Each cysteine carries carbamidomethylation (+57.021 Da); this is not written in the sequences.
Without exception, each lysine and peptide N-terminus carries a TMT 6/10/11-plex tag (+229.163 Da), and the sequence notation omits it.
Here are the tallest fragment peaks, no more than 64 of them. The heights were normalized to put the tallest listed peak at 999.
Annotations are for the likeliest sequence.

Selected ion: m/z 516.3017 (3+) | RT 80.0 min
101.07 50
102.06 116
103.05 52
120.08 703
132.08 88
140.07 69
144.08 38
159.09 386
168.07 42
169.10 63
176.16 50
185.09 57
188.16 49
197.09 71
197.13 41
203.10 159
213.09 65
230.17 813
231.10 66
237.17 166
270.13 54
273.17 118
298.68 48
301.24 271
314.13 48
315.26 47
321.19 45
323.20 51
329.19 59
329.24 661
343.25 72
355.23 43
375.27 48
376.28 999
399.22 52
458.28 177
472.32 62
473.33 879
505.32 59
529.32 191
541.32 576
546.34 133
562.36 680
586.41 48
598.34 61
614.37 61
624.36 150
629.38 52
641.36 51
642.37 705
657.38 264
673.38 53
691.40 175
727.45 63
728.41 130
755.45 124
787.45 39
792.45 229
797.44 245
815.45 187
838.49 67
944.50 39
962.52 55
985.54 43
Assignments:
376.28,y(1)
230.17,intact tag
642.37,b(4)
562.36,y(2)
329.24,b(1)
541.32,b(3)
159.09,immonium W
301.24,a(1)
792.45,y(4)
691.40,y(3)
203.10,int(TE-CO)
624.36,b(4)-H2O
755.45,b(5)
273.17,y(2)-NH3²⁺
102.06,immonium E
838.49,b(6)-H2O
231.10,int(TE)
213.09,int(PD)
727.45,a(5)
614.37,a(4)
185.09,int(PD-CO)
673.38,y(3)-H2O
314.13,int(PDT)
985.54,b(7)
Interpretation: VPDTITEWK
Est. probability: 99%
Monoisotopic mass: 1545.8808 Da | Mass error: +1.6 ppm | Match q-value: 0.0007
Likely interfering peptide: LDAQASFLPK (3+, m/z 516.65): b(2) 458.28, y(2) 473.33, b(3) 529.32, y(3) 586.41, b(4) 657.38, b(5) 728.41, b(6) 815.45, b(7) 962.52

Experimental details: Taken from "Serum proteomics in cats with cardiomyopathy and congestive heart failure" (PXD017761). Sample from Felis catus. Recorded for this sample: material: serum. Enzyme used for proteolysis: trypsin. MS instrument: Q Exactive.